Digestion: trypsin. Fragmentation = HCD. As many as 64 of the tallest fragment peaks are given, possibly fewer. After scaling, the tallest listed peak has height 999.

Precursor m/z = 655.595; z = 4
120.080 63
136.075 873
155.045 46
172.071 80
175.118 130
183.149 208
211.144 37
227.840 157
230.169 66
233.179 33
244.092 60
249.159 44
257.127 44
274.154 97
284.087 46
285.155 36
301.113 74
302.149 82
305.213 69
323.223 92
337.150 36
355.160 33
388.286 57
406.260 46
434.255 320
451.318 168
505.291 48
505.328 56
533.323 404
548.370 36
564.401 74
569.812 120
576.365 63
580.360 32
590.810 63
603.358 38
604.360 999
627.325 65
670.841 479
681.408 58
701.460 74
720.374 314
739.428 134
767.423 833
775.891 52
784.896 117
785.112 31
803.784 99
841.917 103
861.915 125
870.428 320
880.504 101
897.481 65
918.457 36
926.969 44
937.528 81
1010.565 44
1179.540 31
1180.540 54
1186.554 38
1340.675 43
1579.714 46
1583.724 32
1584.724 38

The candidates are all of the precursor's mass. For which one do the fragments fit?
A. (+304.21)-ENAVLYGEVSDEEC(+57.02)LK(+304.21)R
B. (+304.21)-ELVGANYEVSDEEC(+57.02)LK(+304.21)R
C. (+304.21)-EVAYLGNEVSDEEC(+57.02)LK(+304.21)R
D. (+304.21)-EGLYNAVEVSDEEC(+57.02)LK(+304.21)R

Answer: C

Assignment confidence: 0.99
Annotated peaks:
- y1, 175.118
- y5++, 505.291
- y6++, 569.812
- y7++, 627.325
- y8, 1340.675
- y8++, 670.841
- y9++, 720.374
- y10++, 784.896
- y11++, 841.917
- y12++, 870.428
- y13++, 926.969
- b1, 434.255
- b2, 533.323
- b3, 604.360
- b4, 767.423
- b5, 880.504
- b6, 937.528
- y10-H2O++, 775.891
- y12-NH3++, 861.915
- y13-NH3++, 918.457
- a1, 406.260
- a2, 505.328
- a3, 576.365
- a4, 739.428
- int(GN), 172.071
- int(NE), 244.092
- int(LGN), 285.155
- int(GNE), 301.113
- immonium Y, 136.075
- intact tag, 305.213